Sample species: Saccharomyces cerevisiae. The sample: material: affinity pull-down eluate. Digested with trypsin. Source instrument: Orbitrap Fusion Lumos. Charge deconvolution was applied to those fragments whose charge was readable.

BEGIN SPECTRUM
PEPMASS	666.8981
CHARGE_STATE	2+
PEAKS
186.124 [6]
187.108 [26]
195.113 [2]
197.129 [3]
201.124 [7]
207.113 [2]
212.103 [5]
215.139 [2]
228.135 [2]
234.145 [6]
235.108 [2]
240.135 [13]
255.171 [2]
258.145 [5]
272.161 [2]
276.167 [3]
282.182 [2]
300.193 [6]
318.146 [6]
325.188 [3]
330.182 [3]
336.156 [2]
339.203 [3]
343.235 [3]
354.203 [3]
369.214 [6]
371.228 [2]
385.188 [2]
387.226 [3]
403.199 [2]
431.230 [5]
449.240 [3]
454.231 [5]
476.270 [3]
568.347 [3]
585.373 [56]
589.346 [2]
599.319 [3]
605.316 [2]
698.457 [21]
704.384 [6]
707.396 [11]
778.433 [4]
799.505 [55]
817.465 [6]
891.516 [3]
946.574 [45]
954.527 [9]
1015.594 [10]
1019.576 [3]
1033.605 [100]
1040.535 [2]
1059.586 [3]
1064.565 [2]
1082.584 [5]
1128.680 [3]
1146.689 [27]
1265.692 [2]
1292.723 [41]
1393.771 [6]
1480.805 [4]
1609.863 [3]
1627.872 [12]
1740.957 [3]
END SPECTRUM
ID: SVISFTLPVITR 99%
Modified residues: none
Chemical formula: C62H105N15O17
Monoisotopic mass: 1331.7813 Da
Precursor error: +0.3 ppm
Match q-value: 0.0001
Source protein: Midasin (MDN1, Q12019)
Organism: Saccharomyces cerevisiae
Measured neutral mass: 1331.782 Da
Residues the ladder does not order: S1-V2, P8-I10, T11-R12
Peak labels:
276.167 y(2)
585.373 y(5)
698.457 y(6)
799.505 y(7)
946.574 y(8)
1033.605 y(9)
1146.689 y(10)
187.108 b(2)
300.193 b(3)
387.226 b(4)
568.347 y(5)-NH3
1015.594 y(9)-H2O
1128.680 y(10)-H2O
282.182 b(3)-H2O
369.214 b(4)-H2O
197.129 int(PV)
201.124 int(IS)
207.113 int(SF-CO)
215.139 int(TL)
235.108 int(SF)
318.146 int(SFT-H2O)
336.156 int(SFT)
449.240 int(ISFT)